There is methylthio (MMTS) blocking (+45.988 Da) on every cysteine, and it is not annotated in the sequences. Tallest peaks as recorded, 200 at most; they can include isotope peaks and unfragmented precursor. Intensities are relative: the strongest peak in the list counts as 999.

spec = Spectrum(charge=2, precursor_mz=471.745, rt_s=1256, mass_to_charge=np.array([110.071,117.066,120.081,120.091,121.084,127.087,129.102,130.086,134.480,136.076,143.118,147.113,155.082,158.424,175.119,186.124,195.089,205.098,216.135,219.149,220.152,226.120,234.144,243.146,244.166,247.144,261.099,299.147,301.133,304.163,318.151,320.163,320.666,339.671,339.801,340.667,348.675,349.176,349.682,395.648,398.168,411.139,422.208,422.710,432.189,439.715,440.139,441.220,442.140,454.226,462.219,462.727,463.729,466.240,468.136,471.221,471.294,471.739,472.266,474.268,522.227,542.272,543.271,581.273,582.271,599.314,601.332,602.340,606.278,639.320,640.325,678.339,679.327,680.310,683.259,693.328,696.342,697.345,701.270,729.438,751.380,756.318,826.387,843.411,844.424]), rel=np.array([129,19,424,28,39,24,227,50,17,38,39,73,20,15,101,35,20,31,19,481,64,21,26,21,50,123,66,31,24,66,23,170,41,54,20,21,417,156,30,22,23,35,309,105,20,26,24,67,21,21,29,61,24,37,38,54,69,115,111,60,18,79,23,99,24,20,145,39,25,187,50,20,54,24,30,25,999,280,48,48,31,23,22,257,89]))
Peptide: VFGPTHER - 99%
Modifications: none; Elemental formula: C42H63N13O12; Calculated monoisotopic mass: 941.4719 Da; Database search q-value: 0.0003; From protein: UDP-N-acetylglucosamine--dolichyl-phosphate N-acetylglucosaminephosphotransferase (Dpagt1, Q6P4Z8); Species: Rattus norvegicus; Order taken from the database: none
Annotated peaks: 175.119: y1, 441.220: y3, 542.272: y4, 696.342: y6, 348.675: y6 2+, 843.411: y7, 422.208: y7 2+, 247.144: b2, 304.163: b3, 639.320: b6, 320.163: b6 2+, 339.671: y6-H2O 2+, 826.387: y7-NH3, 219.149: a2, 471.739: prec 2+, 127.087: internal GP-CO, 155.082: internal GP, 205.098: internal FG, 110.071: immonium H, 120.081: immonium F, 121.084: immonium F iso1, 220.152: a2 iso1, 320.666: b6 2+ iso1, 349.176: y6 2+ iso1, 422.710: y7 2+ iso1, 543.271: y4 iso1, 640.325: b6 iso1, 697.345: y6 iso1

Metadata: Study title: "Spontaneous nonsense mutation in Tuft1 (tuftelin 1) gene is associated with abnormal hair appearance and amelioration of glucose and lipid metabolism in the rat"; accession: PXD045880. The sample was obtained from Rattus norvegicus. Sample details: strain: BXH6 recombinant inbred; material: liver; genotype: Tuft1 nonsense mutant. The proteins underwent trypsin digestion. Which instrument and fragmentation? Orbitrap Exploris 480 and HCD.